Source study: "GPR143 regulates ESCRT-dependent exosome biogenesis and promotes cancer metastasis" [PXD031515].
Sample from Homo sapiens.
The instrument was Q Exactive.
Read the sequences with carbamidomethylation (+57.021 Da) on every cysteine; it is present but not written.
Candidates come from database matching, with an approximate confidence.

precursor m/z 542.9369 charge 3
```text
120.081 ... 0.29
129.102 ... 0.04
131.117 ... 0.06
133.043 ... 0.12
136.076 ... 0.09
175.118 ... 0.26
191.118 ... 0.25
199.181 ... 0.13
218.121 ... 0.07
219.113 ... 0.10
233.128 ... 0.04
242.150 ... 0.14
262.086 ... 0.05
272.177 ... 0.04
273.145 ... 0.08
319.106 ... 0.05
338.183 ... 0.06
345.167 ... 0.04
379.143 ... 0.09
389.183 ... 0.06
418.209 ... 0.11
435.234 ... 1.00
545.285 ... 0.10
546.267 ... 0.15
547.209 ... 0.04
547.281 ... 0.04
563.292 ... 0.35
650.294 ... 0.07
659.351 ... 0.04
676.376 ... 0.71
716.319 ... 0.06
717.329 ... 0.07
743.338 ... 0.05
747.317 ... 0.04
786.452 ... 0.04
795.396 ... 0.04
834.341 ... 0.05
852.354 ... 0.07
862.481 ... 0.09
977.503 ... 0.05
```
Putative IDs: {"AFCTGLDSVLQPYR": "high"}
Modifications: only the fixed ones; Precursor mass error: +1.0 ppm; Matched intensity: 86%; Bonds covered: 10 of 13; Observed mass: 1625.789 Da; Residues whose order the peaks leave open: A1-F2, T4-L6
Fragment ions: 120.081 = Imm-F | 133.043 = Imm-C(cam) | 136.076 = Imm-Y | 175.118 = y1 | 191.118 = a2 | 218.121 = y3^2+ | 219.113 = b2 | 242.150 = internal LQ | 262.086 = internal CT | 319.106 = internal CTG | 338.183 = y2 | 379.143 = b3 | 389.183 = internal QPY | 418.209 = y3-NH3 | 435.234 = y3 | 545.285 = y4-H2O | 546.267 = y4-NH3 | 563.292 = y4 | 650.294 = b6 | 659.351 = y5-NH3 | 676.376 = y5 | 747.317 = b7-H2O | 834.341 = b8-H2O | 852.354 = b8 | 862.481 = y7 | 977.503 = y8